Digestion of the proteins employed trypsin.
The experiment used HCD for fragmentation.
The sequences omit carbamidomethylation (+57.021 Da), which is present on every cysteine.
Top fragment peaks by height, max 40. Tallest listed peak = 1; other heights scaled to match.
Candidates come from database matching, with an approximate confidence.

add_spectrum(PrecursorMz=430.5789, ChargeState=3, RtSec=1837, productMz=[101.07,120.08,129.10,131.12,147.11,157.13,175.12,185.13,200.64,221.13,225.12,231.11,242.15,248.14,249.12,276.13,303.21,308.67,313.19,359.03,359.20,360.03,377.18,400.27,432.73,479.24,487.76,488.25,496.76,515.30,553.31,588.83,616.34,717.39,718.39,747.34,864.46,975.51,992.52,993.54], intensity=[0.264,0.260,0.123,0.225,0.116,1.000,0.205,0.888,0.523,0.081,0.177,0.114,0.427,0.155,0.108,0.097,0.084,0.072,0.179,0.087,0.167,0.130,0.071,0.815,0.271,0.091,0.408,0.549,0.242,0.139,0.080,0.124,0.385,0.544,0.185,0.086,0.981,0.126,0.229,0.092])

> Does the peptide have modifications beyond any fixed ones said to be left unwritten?
Yep: deamidation on N8.

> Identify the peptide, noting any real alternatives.
* LALQFTTN[Deamidated]PKR (prob. 0.99)

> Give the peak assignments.
101.07 [imm. Q] | 120.08 [imm. F] | 157.13 [a2] | 175.12 [y1] | 185.13 [b2] | 200.64 [y3^2] | 221.13 [internal FT-28] | 231.11 [internal FT-18] | 242.15 [internal LQ] | 248.14 [internal QF-28] | 249.12 [internal FT] | 276.13 [internal QF] | 303.21 [y2] | 308.67 [y5^2] | 313.19 [internal ALQ] | 359.20 [y6^2] | 377.18 [internal QFT] | 400.27 [y3] | 432.73 [y7^2] | 487.76 [y8-18^2] | 488.25 [y8-17^2] | 496.76 [y8^2] | 515.30 [y4] | 553.31 [y9^2] | 588.83 [y10^2] | 616.34 [y5] | 717.39 [y6] | 864.46 [y7] | 992.52 [y8]